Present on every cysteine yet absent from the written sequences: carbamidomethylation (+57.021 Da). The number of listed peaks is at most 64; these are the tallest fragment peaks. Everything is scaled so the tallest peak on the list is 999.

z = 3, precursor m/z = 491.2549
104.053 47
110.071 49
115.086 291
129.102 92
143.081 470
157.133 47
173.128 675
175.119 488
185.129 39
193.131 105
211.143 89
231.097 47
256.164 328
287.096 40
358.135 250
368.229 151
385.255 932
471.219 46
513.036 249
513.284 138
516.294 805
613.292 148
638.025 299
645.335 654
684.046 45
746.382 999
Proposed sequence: AALAGNDLTEMPIR
ID confidence: 0.99
Chemical formula: C62H106N18O21S | Precursor mass error: -4.9 ppm | Intensity explained: 79% | Backbone bonds with an ion: 8 of 13 | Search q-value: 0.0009 | Protein: 6-phosphogluconolactonase (pgl, Q9EV79) | Neutral mass: 1470.743 Da | Order not fixed by the main ion series: A4-D7, P12-I13
Annotation:
104.053 47 imm M
110.071 49 ?
115.086 291 a2
129.102 92 ?
143.081 470 b2
157.133 47 AL-CO internal
173.128 675 ?
175.119 488 y1
185.129 39 AL internal
193.131 105 y3++
211.143 89 PI internal
231.097 47 TE internal
256.164 328 b3
287.096 40 GND internal
358.135 250 AGND internal
368.229 151 y3-NH3
385.255 932 y3
471.219 46 ?
513.036 249 ?
513.284 138 ?
516.294 805 y4
613.292 148 b7
638.025 299 ?
645.335 654 y5
684.046 45 ?
746.382 999 y6

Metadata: Organism(s): Pseudomonas putida KT2440. The sample: strain: PaW85 (KT2440 isogenic); material: whole cells; genotype: rluA deletion; medium: M9 glucose + casamino acids; time: mid-log phase. Enzyme: trypsin. The data come from LTQ Orbitrap XL.